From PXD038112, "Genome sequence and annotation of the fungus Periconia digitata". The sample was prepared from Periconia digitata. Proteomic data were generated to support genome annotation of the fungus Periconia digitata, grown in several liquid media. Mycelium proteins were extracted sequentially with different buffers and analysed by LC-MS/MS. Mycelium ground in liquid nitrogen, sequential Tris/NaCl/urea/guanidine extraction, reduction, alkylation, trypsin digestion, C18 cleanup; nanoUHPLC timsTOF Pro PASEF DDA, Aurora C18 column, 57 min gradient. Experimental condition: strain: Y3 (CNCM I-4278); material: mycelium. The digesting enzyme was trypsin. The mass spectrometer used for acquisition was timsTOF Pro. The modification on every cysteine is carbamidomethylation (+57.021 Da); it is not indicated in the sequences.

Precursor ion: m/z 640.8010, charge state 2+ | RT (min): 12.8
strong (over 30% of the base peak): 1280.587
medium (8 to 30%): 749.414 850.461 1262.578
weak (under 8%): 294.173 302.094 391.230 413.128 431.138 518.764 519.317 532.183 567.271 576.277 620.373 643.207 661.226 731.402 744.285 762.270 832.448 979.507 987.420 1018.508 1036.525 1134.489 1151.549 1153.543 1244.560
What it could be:
1. (ac)-SDGETETKPFK: near certain
Modifications: acetylation on the N-terminus
Formula: C55H85N13O22
Monoisotopic mass: 1279.5932 Da
Precursor error: -4.5 ppm
Backbone bonds with an ion: 10 of 10
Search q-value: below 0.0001
Protein match: Cytochrome c oxidase subunit (PDIGIT_LOCUS12315, A0A9W4XPR9)
Measured neutral mass: 1279.587 Da
Peaks accounted for: 391.230 [y3] | 620.373 [y5] | 749.414 [y6] | 850.461 [y7] | 979.507 [y8] | 1036.525 [y9] | 518.764 [y9^2] | 1151.549 [y10] | 576.277 [y10^2] | 302.094 [b3] | 431.138 [b4] | 532.183 [b5] | 661.226 [b6] | 762.270 [b7] | 987.420 [b9] | 1134.489 [b10] | 731.402 [y6-18] | 832.448 [y7-18] | 1018.508 [y9-18] | 567.271 [y10-18^2] | 413.128 [b4-18] | 1280.587 [p]